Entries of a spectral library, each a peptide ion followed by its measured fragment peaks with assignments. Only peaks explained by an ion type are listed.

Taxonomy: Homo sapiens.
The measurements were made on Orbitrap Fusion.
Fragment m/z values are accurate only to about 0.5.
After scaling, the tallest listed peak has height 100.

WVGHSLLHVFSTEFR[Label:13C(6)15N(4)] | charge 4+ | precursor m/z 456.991
- 159.1:78.0 = immonium W
- 185.1:42.6 = y_1
- 258.2:12.5 = a_2
- 332.2:89.6 = y_2
- 443.2:15.4 = y_3-H2O
- 461.3:20.5 = y_3
- 516.9:10.6 = y_8++
- 562.3:23.8 = y_4
- 631.3:10.5 = y_5-H2O
- 649.3:92.1 = y_5
- 650.3:25.4 = y_5 13C
- 796.4:100.0 = y_6
- 797.4:36.1 = y_6 13C
- 895.5:34.9 = y_7
- 896.5:16.0 = y_7 13C
- 1032.5:9.9 = y_8
Conf.: 0.99

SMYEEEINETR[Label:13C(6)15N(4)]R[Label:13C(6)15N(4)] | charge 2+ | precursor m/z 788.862
- 136.1:100.0 = immonium Y
- 185.1:52.5 = y_1
- 191.1:34.5 = a_2
- 219.0:29.9 = b_2
- 382.2:15.4 = b_3
- 404.8:21.2 = y_6++
- 434.3:11.4 = y_3-H2O
- 452.3:20.4 = y_3
- 469.4:22.1 = y_7++
- 511.2:14.1 = b_4
- 533.8:34.2 = y_8++
- 563.3:13.9 = y_4-H2O
- 581.3:25.8 = y_4
- 598.5:13.4 = y_9++
- 677.4:25.5 = y_5-H2O
- 679.7:22.0 = y_10++
- 745.5:13.2 = y_11++
- 769.3:9.9 = b_6
- 779.7:24.3 = parent-H2O++
- 919.5:19.7 = y_7-H2O
- 1048.5:27.8 = y_8-H2O
- 1049.6:10.7 = y_8-H2O 13C
- 1066.6:9.1 = y_8
- 1177.5:25.6 = y_9-H2O
- 1178.5:12.1 = y_9-H2O 13C
- 1340.6:20.0 = y_10-H2O
- 1341.6:10.6 = y_10-H2O 13C
- 1392.6:12.4 = b_11
- 1393.5:8.7 = b_11 13C
Conf.: 0.99

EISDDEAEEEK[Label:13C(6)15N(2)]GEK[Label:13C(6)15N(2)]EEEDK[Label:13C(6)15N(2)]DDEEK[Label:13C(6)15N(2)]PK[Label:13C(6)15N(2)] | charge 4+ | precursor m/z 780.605
- 215.1:92.2 = a_2
- 225.1:11.3 = b_2-H2O
- 234.2:17.5 = y_2-H2O
- 243.1:9.7 = b_2
- 252.1:53.7 = y_2
- 312.1:9.2 = b_3-H2O
- 388.2:10.6 = y_3
- 506.8:7.0 = y_8++
- 646.3:9.0 = y_5
- 758.1:7.4 = y_12++
- 761.3:11.3 = y_6
- 776.2:8.8 = parent-H2O++++
- 811.0:30.3 = y_20+++
- 876.3:19.0 = y_7
- 877.4:8.9 = y_7 13C
- 892.5:39.6 = y_22+++
- 919.0:22.1 = y_15++
- 960.0:100.0 = y_24+++
- 986.8:10.4 = y_16++
- 1012.6:7.4 = y_8
- 1051.6:13.0 = y_17++
- 1107.0:7.9 = y_18-H2O++
- 1127.5:7.2 = y_9
- 1180.8:13.6 = y_19++
Conf.: 0.99